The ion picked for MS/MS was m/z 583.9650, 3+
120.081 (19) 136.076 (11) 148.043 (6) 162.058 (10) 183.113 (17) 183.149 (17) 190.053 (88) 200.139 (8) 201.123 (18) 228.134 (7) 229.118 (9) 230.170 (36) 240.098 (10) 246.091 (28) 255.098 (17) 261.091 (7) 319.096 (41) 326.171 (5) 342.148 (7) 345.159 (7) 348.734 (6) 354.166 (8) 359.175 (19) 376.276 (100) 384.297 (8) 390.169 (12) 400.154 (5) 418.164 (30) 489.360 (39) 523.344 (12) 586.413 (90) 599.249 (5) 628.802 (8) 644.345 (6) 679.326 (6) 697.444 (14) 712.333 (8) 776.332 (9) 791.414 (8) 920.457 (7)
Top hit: [Acetyl]-M[Oxidation]EVMNLMEQPIK[TMT6plex] - 0.99
Elemental formula: C72[13C]4H129N16[15N]O23S3; Calculated monoisotopic mass: 1748.8714 Da; Precursor error: +1.0 ppm; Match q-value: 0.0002; Protein match: Junction plakoglobin (JUP, P14923); Position in protein: 1-12; Precursor neutral mass: 1748.873 Da; Residues whose order the peaks leave open: M4-L6, M7-Q9
Fragment annotation: 162.058: a1, 190.053: b1, 200.139: internal NL-28, 201.123: internal EV-28, 228.134: internal NL, 229.118: internal EV, 230.170: tag ion, 246.091: internal MN, 255.098: b2-64, 261.091: internal ME, 319.096: b2, 345.159: internal VMN, 354.166: b3-64, 359.175: internal MNL, 376.276: y1, 390.169: a3, 400.154: b3-18, 418.164: b3, 489.360: y2, 586.413: y3, 599.249: b5-64, 697.444: y4-17, 712.333: b6-64, 776.332: b6

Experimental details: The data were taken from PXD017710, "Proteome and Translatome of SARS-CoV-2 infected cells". Sample origin: Homo sapiens. Recorded for this sample: run type: fraction series; material: cells; fraction: 4. Digestion protease: trypsin. Acquisition details: instrument Q Exactive HF, fragmentation HCD.